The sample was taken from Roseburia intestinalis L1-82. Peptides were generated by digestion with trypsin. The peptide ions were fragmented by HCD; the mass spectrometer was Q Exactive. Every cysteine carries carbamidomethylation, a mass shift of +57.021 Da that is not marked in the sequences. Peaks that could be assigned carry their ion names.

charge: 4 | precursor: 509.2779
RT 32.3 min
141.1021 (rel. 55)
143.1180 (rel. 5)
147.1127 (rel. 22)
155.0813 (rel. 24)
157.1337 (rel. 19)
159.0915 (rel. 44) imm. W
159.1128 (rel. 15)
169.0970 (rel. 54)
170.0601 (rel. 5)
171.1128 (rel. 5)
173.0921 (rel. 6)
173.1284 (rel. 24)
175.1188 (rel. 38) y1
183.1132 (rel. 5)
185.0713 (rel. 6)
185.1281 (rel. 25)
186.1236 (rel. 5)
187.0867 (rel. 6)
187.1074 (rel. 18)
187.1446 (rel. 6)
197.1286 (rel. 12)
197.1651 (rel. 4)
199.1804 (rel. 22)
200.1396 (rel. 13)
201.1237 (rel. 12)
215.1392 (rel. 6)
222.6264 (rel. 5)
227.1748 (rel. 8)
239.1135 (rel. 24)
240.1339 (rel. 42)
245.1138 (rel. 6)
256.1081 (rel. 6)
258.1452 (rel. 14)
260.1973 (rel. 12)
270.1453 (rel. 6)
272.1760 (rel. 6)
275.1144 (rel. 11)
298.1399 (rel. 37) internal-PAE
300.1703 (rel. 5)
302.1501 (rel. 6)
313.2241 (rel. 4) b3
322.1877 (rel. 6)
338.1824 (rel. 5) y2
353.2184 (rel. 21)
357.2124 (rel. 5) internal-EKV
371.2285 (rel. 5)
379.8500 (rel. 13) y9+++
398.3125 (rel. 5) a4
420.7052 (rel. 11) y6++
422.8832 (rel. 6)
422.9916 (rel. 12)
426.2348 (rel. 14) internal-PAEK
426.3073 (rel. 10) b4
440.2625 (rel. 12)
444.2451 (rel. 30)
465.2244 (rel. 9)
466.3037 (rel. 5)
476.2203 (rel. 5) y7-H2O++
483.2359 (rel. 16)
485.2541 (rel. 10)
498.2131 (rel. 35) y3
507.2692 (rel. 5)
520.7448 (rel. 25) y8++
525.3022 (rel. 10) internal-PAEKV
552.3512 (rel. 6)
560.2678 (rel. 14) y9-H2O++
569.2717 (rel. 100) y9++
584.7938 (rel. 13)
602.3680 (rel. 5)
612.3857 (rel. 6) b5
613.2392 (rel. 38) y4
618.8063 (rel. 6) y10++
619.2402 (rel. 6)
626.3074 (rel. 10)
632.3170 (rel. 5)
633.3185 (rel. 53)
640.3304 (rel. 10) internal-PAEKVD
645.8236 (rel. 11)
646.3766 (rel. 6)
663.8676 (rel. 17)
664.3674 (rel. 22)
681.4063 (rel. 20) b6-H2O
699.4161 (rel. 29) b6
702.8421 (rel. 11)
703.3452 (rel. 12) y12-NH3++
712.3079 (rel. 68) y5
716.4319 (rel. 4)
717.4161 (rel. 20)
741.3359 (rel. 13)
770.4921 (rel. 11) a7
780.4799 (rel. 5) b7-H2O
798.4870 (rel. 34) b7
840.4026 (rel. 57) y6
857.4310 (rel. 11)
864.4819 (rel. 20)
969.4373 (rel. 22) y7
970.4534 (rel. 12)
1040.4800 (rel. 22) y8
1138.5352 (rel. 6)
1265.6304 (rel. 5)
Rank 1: KLALWSVVPAEKVDCYR - 0.98
Mods: only the fixed ones | Calculated monoisotopic mass: 2033.0768 Da | Error: +2.8 ppm | Share of listed intensity explained: 44% | Cleavages seen: 14 of 16 | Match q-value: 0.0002 | Protein match: Membrane-associated protease 1 (RIL182_02785, C7GEE9) | Location: 64-80 | Residues the ladder does not order: K1-A3
Probable second peptide in the scan: GPFADASLLK [z=2] - y1 147.1127, b2 155.0813, y2 260.1973, b3 302.1501, y6 646.3766, y7 717.4161, y8 864.4819